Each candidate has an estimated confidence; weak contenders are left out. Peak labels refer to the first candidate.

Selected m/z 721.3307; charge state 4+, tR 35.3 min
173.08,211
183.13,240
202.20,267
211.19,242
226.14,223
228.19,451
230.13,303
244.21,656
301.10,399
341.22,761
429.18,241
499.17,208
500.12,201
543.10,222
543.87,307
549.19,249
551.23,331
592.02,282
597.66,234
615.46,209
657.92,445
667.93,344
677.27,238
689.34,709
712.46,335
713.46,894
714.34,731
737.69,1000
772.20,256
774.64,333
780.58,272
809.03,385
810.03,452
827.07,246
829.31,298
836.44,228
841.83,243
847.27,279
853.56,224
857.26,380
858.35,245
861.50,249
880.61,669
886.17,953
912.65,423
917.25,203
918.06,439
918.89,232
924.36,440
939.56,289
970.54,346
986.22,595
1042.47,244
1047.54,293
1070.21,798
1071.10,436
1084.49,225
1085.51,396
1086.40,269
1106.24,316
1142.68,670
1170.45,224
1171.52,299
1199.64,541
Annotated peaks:
  211.19 b2-NH3
  228.19 b2
  429.18 y7(2+) or a4
  615.46 y10(2+)
  657.92 y16(3+)
  780.58 y20(3+)
  857.26 y7
  858.35 y7 iso1
  886.17 y23(3+)
  912.65 b9
  970.54 y8
  986.22 y16(2+)
  1070.21 y18(2+)
  1084.49 y9-NH3
  1170.45 y20(2+)
Plausible peptides:
- INDNSEAPAHLQTDFQMLHQDESNK | confident
Modifications: none
Elemental formula: C120H184N36O45S
Monoisotopic mass: 2881.2937 Da
Intensity explained: 25%
Bonds covered: 7 of 24
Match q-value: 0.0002
Organism: Homo sapiens
Order not fixed by the main ion series: I1-N2, D3-S5, E6-A7, P8-A9, H10-F15, Q16-M17, H19-K25

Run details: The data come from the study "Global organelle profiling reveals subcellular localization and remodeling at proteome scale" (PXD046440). Species listed for the study: Homo sapiens and Human coronavirus OC43. Sample details: strain: HEK293; material: cells. Peptides were generated by digestion with trypsin. The fragmentation method was HCD, and the measurements were made on Orbitrap Fusion Lumos. Low-resolution MS/MS; allow 0.5 m/z on fragment masses.